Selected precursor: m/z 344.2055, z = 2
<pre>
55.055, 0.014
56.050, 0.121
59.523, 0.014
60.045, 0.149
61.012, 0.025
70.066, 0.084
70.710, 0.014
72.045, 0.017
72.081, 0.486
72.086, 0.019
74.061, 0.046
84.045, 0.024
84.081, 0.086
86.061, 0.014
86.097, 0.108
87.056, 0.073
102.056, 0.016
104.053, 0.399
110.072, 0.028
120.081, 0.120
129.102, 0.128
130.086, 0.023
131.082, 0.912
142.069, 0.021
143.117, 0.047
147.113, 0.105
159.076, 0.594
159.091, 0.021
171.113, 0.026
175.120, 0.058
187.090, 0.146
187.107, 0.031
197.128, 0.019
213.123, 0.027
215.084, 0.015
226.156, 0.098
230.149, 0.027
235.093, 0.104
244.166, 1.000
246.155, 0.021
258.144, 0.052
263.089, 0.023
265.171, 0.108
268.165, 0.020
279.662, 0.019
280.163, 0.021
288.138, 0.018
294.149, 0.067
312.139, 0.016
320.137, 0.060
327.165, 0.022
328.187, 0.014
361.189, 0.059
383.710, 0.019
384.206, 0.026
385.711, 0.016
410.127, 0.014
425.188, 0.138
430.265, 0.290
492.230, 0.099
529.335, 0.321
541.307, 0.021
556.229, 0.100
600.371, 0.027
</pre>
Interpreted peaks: {"y1": 147.113, "y2": 244.166, "y4": 430.265, "y5": 529.335, "y5++": 265.171, "y6": 600.371, "b2": 159.076, "b3": 258.144, "y1-H2O": 129.102, "y1-NH3": 130.086, "y2-H2O": 226.156, "b4-H2O": 327.165, "a1": 60.045, "a2": 131.082, "a3": 230.149, "AV-CO internal": 143.117, "AV internal": 171.113, "VS internal": 187.107, "VP internal": 197.128, "imm. P": 70.066, "imm. V": 72.081, "imm. K-NH3": 84.081}
Candidate: SAVSVPK, strong
Modified residues: none
Precursor mass error: +0.2 ppm
Taxon: Psylliodes chrysocephalus
Observed mass: 686.396 Da
Stretches of unproven order: S4-V5

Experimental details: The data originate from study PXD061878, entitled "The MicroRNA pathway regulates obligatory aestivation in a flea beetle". Origin (species): Psylliodes chrysocephalus. Sample conditions: material: whole body, adult females (pool of 4). Proteins were subjected to digestion with trypsin. Instrument: Q Exactive; fragmentation: HCD.